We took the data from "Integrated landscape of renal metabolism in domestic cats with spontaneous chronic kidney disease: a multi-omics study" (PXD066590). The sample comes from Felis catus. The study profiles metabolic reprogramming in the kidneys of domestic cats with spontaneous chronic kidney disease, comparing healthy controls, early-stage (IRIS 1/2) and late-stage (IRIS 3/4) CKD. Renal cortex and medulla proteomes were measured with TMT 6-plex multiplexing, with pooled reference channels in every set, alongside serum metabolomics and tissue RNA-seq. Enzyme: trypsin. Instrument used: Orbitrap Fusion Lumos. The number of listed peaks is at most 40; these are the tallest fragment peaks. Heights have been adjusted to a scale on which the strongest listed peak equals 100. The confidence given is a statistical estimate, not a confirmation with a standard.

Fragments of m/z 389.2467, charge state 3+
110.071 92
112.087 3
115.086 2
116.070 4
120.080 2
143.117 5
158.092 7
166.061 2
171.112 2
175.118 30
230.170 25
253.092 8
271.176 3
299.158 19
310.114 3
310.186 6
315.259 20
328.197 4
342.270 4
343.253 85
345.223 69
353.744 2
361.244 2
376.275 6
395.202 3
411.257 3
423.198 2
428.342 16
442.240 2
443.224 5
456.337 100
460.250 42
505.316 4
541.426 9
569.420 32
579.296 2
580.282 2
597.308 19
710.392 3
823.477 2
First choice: (tmt)-LLIHDGIR, high
Mods: a TMT 6/10/11-plex tag on the N-terminus | Protein match: Phospholysine phosphohistidine inorganic pyrophosphate phosphatase (LHPP, A0ABI7WQA4) | Protein positions: 100-107 | Species: Felis catus | Residues whose order the peaks leave open: G6-I7
Annotation: 110.071 (immonium H), 112.087 (immonium R-NH3), 143.117 (GI-CO internal), 158.092 (y_1-NH3), 171.112 (GI internal), 175.118 (y_1), 230.170 (tag ion), 253.092 (HD internal), 271.176 (y_2-NH3), 299.158 (y_5²⁺), 310.114 (HDG internal), 315.259 (a_1), 328.197 (y_3-NH3), 343.253 (b_1), 345.223 (y_3), 353.744 (b_4²⁺), 411.257 (b_5²⁺), 423.198 (IHDG internal), 428.342 (a_2), 442.240 (y_4-H2O), 443.224 (y_4-NH3), 456.337 (b_2), 460.250 (y_4), 541.426 (a_3), 569.420 (b_3), 579.296 (y_5-H2O), 580.282 (y_5-NH3), 597.308 (y_5), 710.392 (y_6), 823.477 (y_7)